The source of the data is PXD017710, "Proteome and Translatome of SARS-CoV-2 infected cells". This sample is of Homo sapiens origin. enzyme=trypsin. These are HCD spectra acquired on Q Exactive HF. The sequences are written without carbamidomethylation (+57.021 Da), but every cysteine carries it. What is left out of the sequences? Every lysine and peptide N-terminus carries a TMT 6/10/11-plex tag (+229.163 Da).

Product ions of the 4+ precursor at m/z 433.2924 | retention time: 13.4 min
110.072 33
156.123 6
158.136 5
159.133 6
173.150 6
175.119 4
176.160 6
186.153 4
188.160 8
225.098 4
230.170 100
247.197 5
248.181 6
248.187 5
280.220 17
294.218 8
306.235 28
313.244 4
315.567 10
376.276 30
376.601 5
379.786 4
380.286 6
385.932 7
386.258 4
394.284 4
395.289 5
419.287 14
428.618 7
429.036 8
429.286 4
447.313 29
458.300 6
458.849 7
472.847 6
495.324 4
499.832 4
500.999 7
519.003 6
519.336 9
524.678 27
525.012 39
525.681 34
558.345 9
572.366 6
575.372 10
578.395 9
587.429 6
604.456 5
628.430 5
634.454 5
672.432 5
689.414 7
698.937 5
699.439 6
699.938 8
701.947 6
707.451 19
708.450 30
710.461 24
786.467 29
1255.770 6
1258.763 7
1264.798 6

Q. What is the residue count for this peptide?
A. 7 residues.

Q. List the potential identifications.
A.
- KKPNQAK (0.99)

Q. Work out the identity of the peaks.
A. {"intact tag": 230.170, "y1": 376.276, "y5": 786.467, "y2": 447.313, "y3": 575.372, "b2³⁺": 315.567, "y3-NH3": 558.345, "b4²⁺": 578.395, "b1²⁺": 294.218, "p-NH3⁴⁺": 429.036, "b4³⁺": 385.932, "b5³⁺": 428.618, "y4": 689.414, "y6²⁺": 572.366, "b2²⁺": 472.847, "b1": 587.429, "p-NH3⁴⁺ isotope": 429.286}

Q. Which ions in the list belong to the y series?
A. y1, y2, y3, y4, y5 and y6.

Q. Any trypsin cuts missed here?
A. 1 missed: after K1.

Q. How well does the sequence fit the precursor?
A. Expected m/z 433.2919; deviation +1.1 ppm.

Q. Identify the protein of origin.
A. ADP-ribosylation factor GTPase-activating protein 3 (ARFGAP3, Q9NP61), residues 216 to 222.